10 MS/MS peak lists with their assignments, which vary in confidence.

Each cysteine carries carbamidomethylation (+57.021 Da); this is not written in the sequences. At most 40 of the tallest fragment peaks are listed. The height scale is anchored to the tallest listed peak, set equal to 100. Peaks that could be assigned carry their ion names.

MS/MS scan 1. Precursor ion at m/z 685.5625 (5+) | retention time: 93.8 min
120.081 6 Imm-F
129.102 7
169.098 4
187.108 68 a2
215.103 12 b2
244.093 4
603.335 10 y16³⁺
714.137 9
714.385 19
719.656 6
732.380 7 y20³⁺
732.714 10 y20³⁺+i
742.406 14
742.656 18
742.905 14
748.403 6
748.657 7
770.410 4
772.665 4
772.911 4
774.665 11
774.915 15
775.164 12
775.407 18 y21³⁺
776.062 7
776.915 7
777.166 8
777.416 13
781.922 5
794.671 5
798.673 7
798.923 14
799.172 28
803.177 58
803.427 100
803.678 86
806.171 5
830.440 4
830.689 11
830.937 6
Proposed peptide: DVNELLRFIESNADNGRTPKLGRVKHKDDS - 60%

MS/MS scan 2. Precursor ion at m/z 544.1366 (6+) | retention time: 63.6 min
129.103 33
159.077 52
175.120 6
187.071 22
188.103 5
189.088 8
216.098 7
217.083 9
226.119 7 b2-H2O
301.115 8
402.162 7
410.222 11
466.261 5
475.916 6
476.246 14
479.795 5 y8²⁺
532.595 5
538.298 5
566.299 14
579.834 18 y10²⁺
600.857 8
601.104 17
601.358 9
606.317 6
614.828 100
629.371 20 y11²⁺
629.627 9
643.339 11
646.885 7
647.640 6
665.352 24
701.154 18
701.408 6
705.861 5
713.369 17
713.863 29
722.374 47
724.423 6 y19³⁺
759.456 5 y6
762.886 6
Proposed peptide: DKSESEALTKAKEKLSEKVAEAKSQQKRI - 60%

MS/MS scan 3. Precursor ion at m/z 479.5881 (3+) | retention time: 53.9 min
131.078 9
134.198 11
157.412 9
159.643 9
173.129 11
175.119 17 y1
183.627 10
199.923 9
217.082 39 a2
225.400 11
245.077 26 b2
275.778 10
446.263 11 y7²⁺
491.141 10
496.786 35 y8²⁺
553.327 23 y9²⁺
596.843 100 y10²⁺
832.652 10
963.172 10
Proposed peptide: DESLTGQRYVLR - 90%
Chemical formula: C61H101N19O21 | Mass error: +0.4 ppm | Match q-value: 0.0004 | Order not fixed by the main ion series: D1-E2, G6-L11

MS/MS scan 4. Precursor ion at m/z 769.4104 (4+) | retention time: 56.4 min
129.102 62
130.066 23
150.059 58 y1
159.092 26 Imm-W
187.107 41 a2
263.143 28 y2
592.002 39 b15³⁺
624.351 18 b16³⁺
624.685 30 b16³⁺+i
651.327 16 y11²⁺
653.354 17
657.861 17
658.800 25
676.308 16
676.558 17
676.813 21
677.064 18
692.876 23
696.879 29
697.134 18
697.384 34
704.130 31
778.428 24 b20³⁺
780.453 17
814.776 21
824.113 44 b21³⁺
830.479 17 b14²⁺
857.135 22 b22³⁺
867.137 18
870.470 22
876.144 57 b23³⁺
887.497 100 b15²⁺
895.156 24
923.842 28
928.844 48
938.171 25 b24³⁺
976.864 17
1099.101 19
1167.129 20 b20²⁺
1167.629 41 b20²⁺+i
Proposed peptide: DVITSRKHKTRHSLNPPVEHHVGWIM - 90%
Chemical formula: C136H216N44O36S | Mass error: -0.6 ppm | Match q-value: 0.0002 | Order not fixed by the main ion series: D1-L14, P17-H20

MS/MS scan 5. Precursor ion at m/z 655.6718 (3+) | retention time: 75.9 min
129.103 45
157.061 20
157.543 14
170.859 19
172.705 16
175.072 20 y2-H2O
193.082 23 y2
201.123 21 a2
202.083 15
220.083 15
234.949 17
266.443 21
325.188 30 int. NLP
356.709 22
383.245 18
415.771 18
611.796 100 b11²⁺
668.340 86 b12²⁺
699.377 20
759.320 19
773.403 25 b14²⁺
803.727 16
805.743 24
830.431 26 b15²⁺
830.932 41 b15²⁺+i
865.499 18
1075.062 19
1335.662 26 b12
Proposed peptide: DLTRPADTTHNLPINLSS - 90%
Chemical formula: C83H137N25O30 | Mass error: -1.4 ppm | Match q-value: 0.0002 | Order not fixed by the main ion series: D1-N11, P13-I14

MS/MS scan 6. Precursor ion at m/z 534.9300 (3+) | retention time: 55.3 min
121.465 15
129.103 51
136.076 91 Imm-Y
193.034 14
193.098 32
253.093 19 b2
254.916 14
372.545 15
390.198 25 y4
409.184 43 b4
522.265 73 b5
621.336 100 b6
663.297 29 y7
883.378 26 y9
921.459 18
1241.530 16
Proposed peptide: DHGVLVVGYGTDEKGG - 90%
Chemical formula: C69H107N19O25 | Mass error: -0.2 ppm | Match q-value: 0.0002 | Order not fixed by the main ion series: D1-H2, G3-V4, G8-Y9, G10-D12, E13-G16

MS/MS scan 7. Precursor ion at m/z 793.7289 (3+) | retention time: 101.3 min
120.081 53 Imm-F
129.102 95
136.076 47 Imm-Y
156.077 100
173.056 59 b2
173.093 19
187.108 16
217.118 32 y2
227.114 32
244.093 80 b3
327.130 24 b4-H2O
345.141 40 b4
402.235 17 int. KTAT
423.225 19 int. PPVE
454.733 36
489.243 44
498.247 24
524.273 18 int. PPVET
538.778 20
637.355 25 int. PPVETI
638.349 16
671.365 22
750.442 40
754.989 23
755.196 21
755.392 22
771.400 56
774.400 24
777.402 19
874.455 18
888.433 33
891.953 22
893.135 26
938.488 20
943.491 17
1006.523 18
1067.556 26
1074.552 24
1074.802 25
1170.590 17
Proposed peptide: DGATPPVETIIFENTNYKTATP - 60%

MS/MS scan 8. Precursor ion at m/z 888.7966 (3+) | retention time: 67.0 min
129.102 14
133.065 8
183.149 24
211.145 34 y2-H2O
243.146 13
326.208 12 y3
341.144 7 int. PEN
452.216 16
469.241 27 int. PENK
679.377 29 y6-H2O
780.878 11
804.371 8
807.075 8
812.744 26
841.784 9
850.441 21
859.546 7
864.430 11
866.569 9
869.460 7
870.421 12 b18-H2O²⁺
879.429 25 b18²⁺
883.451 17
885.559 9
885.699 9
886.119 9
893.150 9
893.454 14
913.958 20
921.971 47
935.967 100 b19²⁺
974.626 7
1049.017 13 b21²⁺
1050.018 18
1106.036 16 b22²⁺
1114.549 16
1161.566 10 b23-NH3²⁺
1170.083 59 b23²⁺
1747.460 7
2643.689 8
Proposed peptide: DEALRDASRAASGATSPTIPENKPLP - 60%

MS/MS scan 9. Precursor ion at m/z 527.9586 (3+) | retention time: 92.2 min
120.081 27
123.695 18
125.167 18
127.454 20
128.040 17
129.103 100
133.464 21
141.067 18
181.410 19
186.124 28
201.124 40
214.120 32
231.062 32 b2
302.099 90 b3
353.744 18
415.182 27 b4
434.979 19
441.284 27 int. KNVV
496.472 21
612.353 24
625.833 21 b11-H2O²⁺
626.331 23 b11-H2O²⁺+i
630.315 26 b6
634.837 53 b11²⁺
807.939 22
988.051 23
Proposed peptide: DDALKSPWLKNVVP - 90%
Chemical formula: C73H116N18O21 | Mass error: -1.4 ppm | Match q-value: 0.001 | Order not fixed by the main ion series: K5-S6, P7-N11, V12-P14

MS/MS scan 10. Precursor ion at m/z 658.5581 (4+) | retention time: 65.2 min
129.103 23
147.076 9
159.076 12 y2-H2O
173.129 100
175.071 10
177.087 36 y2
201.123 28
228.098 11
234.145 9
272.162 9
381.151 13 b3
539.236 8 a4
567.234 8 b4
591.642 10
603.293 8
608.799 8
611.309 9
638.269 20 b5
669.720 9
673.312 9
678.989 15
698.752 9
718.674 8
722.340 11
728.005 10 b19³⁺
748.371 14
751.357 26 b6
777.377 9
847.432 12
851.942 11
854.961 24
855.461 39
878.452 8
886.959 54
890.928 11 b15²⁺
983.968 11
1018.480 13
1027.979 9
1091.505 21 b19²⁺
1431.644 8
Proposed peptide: DQHWAIPSKDRMSIDQGSEVSSSA - 90%
Chemical formula: C109H171N33O41S | Mass error: +0.1 ppm | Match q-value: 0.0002 | Order not fixed by the main ion series: D1-H3, P7-D15, Q16-E19, V20-S22, S23-A24

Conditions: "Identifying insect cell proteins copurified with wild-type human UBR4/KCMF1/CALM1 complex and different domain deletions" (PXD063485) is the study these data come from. The sample originates from Trichoplusia ni. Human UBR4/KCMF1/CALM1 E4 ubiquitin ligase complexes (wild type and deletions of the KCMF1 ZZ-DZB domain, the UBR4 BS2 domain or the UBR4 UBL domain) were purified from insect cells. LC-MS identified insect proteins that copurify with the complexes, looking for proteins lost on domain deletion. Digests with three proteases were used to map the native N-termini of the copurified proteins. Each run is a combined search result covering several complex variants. Recorded for this sample: strain: High Five cells; material: purified recombinant human UBR4/KCMF1/CALM1 complex with copurified insect proteins; extract: HisTrap affinity and size-exclusion purification. Protein cleavage by Asp-N. The instrument in this experiment was Orbitrap Exploris 480; ions were fragmented by HCD.